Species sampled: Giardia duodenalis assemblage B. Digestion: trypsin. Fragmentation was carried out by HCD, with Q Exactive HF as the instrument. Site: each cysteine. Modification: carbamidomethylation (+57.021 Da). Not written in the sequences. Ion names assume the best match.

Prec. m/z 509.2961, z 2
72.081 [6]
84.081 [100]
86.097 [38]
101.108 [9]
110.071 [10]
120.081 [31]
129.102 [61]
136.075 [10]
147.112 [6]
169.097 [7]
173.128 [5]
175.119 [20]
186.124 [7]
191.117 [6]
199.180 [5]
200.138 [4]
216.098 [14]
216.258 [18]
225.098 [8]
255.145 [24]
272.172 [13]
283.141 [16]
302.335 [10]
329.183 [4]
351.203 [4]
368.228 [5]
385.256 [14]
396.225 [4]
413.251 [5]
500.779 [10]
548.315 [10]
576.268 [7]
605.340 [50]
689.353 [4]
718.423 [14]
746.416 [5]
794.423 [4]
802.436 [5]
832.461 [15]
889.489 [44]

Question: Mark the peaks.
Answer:
175.119 → y1 +R
272.172 → y2 +P
385.256 → y3 +L
548.315 → y4 +Y
605.340 → y5 +G
718.423 → y6 +L
832.461 → y7 +N
889.489 → y8 +G
186.124 → b2 +KG
413.251 → b4 +NL
746.416 → b7 +GYL
255.145 → y2-NH3
368.228 → y3-NH3
351.203 → y6-NH3++
169.097 → b2-NH3
283.141 → b3-NH3
396.225 → b4-NH3
101.108 → a1
500.779 → precursor-NH3++
84.081 → Imm-K-NH3
86.097 → Imm-L/I
136.075 → Imm-Y

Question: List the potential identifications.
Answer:
1. KGNLGYLPR [high, 99%]

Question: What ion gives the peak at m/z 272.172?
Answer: m/z 272.172 is y2: the last 2 residues (PR), charge 1+.

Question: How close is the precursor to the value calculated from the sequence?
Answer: Calculated m/z 509.2956 implies an error of +0.9 ppm.

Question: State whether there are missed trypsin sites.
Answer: Yes; the enzyme missed 1, after K1.